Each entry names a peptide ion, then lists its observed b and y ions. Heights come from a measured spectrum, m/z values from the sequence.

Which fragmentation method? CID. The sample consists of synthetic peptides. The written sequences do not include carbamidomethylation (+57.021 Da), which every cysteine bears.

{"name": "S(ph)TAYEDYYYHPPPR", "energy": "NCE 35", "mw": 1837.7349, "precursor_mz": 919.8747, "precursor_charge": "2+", "ms2": {"272.172": [2, "y2+"], "340.090": [2, "b3+"], "369.224": [7, "y3+"], "466.277": [100, "y4+"], "546.767": [3, "y8++"], "603.336": [19, "y5+"], "604.280": [8, "y9++"], "632.196": [2, "b5+"], "668.801": [6, "y10++"], "747.223": [2, "b6+"], "750.333": [26, "y11++"], "766.399": [11, "y6+"], "785.852": [18, "y12++"], "832.819": [1, "b13++"], "836.376": [14, "y13++"], "929.463": [8, "y7+"], "1092.526": [19, "y8+"], "1207.553": [8, "y9+"], "1336.596": [6, "y10+"], "1373.472": [30, "b10+"], "1499.659": [4, "y11+"]}}

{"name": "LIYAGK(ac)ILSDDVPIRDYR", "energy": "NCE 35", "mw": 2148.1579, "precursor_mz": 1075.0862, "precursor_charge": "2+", "ms2": {"338.182": [31, "y2+"], "453.209": [3, "y3+"], "461.276": [2, "b4+"], "574.788": [1, "y9++"], "609.310": [1, "y4+"], "674.846": [1, "y11++"], "688.403": [19, "b6+"], "714.393": [1, "b13++"], "770.935": [1, "b14++"], "801.487": [25, "b7+"], "816.441": [3, "y13++"], "819.447": [16, "y6+"], "844.952": [3, "y14++"], "880.471": [3, "y15++"], "914.571": [10, "b8+"], "918.516": [83, "y7+"], "962.002": [5, "y16++"], "988.030": [1, "b17++"], "1001.603": [4, "b9+"], "1018.544": [3, "y17++"], "1033.542": [57, "y8+"], "1116.630": [6, "b10+"], "1148.569": [2, "y9+"], "1231.657": [11, "b11+"], "1235.601": [3, "y10+"], "1330.725": [4, "b12+"], "1461.770": [2, "y12+"], "1696.963": [4, "b15+"], "1811.990": [100, "b16+"], "1975.053": [4, "b17+"]}}

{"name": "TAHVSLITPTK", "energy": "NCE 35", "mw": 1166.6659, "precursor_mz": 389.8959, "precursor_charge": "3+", "ms2": {"147.113": [7, "y1+"], "173.092": [7, "b2+"], "223.634": [23, "y4++"], "248.160": [5, "y2+"], "280.176": [15, "y5++"], "305.171": [14, "b6++"], "310.151": [3, "b3+"], "336.718": [4, "y6++"], "345.213": [58, "y3+"], "361.713": [53, "b7++"], "380.234": [24, "y7++"], "409.219": [4, "b4+"], "412.237": [31, "b8++"], "429.768": [4, "y8++"], "446.261": [100, "y4+"], "460.764": [3, "b9++"], "496.251": [7, "b5+"], "498.298": [9, "y9++"], "511.287": [14, "b10++"], "533.816": [4, "y10++"], "559.345": [23, "y5+"], "609.336": [39, "b6+"], "672.429": [3, "y6+"], "722.420": [11, "b7+"], "823.467": [1, "b8+"]}}